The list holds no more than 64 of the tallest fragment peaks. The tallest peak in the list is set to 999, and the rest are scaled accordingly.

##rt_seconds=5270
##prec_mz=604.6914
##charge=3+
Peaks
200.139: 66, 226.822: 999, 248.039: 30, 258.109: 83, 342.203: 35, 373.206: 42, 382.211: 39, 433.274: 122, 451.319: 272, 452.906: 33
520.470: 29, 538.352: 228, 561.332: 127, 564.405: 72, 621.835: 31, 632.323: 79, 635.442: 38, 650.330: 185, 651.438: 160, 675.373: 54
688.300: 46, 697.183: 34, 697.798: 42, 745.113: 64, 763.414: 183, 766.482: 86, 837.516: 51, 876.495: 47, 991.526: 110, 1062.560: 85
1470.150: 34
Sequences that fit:
1. (+304.21)-DETILDAVLSK(+304.21) (0.99)
PTMs: a TMTpro tag on the N-terminus and a TMTpro tag on K11
Mass error: -0.7 ppm
Explained intensity: 40%
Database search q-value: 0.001
Protein: ABC transporter ATP-binding protein (Bd0995, Q6MP69)
Residues: 80-90
Organism: Bdellovibrio bacteriovorus
Ions assigned: y1 451.319; y2 538.352; y3 651.438; b3 650.330; b4 763.414; b5 876.495; b6 991.526; b7 1062.560; b3-H2O 632.323; ILD internal 342.203

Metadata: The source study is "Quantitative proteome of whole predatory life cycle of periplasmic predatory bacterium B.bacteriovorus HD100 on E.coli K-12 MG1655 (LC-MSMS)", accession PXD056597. Taxonomy: Bdellovibrio bacteriovorus HD100. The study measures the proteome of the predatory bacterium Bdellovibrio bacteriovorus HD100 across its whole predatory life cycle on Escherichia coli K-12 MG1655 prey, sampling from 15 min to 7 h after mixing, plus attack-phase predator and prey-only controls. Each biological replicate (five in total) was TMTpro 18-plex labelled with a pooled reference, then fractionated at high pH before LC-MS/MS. The protease here was trypsin. Measurements were performed with Orbitrap Fusion Lumos as the instrument.